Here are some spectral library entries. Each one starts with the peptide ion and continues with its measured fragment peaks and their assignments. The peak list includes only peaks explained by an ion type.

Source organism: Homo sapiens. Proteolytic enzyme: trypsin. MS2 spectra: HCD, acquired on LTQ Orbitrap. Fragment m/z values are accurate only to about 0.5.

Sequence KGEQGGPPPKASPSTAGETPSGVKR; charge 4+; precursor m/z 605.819
322.23 57 y(6) 2+
459.32 15 y(4)
546.36 33 y(5)
557.24 32 b(6)
567.86 34 b(12) 2+
643.38 100 y(6)
643.85 20 y(13) 2+
744.38 24 y(7)
774.32 17 b(17) 2+
838.86 17 b(18) 2+
930.43 20 y(9)
Confidence in the match: high

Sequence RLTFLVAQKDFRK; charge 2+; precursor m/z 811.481
242.15 5 a(2)
371.29 6 b(3)
433.25 8 y(3)-NH3
450.27 85 y(3)
451.30 13 y(3) isotope
614.39 6 b(5)-NH3
631.42 6 b(5)
702.47 5 a(6)
730.42 14 b(6)
738.40 12 b(12) 2+
802.94 49 prec-H2O 2+
991.61 6 y(8)
1057.67 6 b(9)
1155.69 17 b(10)-NH3
1156.61 9 b(10)-NH3 isotope
1172.65 100 b(10)
1173.64 48 b(10) isotope
1319.86 5 b(11)
1465.86 6 y(12)
Confidence in the match: high

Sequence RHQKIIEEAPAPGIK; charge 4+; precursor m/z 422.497
260.23 10 y(2)
294.17 14 b(2)
317.25 20 y(3)
394.28 12 a(3)
414.31 100 y(4)
415.30 26 y(4) isotope
485.35 24 y(5)
550.32 10 b(4)
582.39 33 y(6)
583.34 15 y(6) isotope
663.41 11 b(5)
Confidence in the match: high

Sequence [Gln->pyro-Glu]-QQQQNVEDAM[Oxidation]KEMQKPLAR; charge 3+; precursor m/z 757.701
212.13 13 a(2)
222.06 12 b(2)-H2O
240.10 72 b(2)
350.15 16 b(3)-H2O
351.10 22 b(3)-NH3
368.13 44 b(3)
456.27 100 y(4)
457.32 20 y(4) isotope
584.38 32 y(5)
660.33 24 y(11) 2+
709.39 15 b(6)
712.42 24 y(6)
713.43 12 y(6) isotope
717.30 17 y(12) 2+
843.55 35 y(7)
888.43 31 y(15) 2+
972.55 31 y(8)
973.48 19 y(8) isotope
1100.61 21 y(9)
1101.59 13 y(9) isotope
Confidence in the match: high